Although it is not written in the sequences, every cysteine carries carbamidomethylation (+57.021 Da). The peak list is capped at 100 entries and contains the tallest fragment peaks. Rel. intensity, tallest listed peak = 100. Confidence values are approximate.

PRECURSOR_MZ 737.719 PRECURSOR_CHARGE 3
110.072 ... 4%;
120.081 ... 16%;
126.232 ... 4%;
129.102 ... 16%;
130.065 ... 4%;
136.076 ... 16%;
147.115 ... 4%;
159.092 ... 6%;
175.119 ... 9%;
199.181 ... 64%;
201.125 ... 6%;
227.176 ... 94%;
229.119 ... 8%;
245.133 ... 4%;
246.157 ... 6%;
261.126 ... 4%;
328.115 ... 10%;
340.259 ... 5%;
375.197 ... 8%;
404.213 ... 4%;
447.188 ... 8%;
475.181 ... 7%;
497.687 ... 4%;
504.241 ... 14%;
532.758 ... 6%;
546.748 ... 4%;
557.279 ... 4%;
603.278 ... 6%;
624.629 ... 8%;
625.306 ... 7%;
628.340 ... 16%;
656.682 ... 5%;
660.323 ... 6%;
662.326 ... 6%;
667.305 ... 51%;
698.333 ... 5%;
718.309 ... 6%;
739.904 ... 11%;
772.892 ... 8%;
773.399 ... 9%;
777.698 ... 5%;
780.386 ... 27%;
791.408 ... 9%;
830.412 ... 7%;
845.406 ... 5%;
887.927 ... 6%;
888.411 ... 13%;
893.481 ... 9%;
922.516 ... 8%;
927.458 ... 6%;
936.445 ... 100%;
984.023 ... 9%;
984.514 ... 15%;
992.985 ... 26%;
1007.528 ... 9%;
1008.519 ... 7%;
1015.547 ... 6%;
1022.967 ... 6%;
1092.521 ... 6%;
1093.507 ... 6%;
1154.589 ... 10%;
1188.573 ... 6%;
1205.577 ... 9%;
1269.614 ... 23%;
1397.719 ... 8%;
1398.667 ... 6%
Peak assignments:
175.119  y1 +R
246.157  y2 +A
375.197  y3 +E
504.241  y4 +E
667.305  y5 +Y
780.386  y6 +L
893.481  y7 +L
1007.528  y8 +N
1154.589  y9 +F
1269.614  y10 +D
1397.719  y11 +K
772.892  y12^2 +F
830.412  y13^2 +D
887.927  y14^2 +D
936.445  y15^2 +P
624.629  y15^3
992.985  y16^2 +L
662.326  y16^3
227.176  b2 +LL
340.259  b3 +L
199.181  a2
328.115  int PDD
475.181  int PDDF
603.278  int PDDFK
718.309  int PDDFKD
120.081  F immonium
136.076  Y immonium
773.399  y12^2 isotope
Best candidate: LLLPDDFKDFNLLYEEAR
Match confidence: confident
Calculated mass: 2210.1259 Da; Explained intensity: 68%; Bonds covered: 16 of 17; Protein match: BTB/POZ domain-containing protein KCTD15 (Kctd15, Q8K0E1); Position in protein: 122-139; Stretches of unproven order: none

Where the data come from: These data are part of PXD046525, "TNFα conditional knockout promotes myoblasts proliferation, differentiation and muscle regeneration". The biological material was derived from Mus musculus. The sample: material: primary myoblasts; genotype: floxed control (Tnf flox); time: 2 days differentiation; extract: nuclear protein fraction. Digestion: trypsin. The instrument was Orbitrap Exploris 480, and the fragmentation method was HCD.